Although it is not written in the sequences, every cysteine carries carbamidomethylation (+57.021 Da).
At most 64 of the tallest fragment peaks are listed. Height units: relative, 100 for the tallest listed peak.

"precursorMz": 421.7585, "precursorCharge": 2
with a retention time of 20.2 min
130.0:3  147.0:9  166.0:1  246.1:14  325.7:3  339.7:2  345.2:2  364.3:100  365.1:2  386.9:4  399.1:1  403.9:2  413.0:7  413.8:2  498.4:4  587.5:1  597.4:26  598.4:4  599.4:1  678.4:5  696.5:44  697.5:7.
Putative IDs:
1) VRELVVQ - 0.98
Modified residues: none; Chemical formula: C37H67N11O11; Calculated monoisotopic mass: 841.5022 Da; Precursor mass error: +0.3 ppm; Cleavages seen: 3 of 6; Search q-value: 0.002; Protein's organism: Bacillus subtilis; Observed mass: 841.502 Da; Peptide ends: one end was not made by the enzyme
Explained peaks:
147.0	y1
246.1	y2
345.2	y3
498.4	b4
597.4	b5
696.5	b6
130.0	y1-NH3
678.4	b6-H2O
413.0	parent-H2O^2
598.4	b5 iso1
697.5	b6 iso1

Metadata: The sample comes from Bacillus subtilis subsp. subtilis str. 168. The sample: strain: 168 trp+; material: cells (intracellular proteins); extract: Lys-C digest; method: LTQ Orbitrap Elite, CID. For these spectra the fragmentation method was CID. The fragment scans are low resolution (about ±0.5 m/z).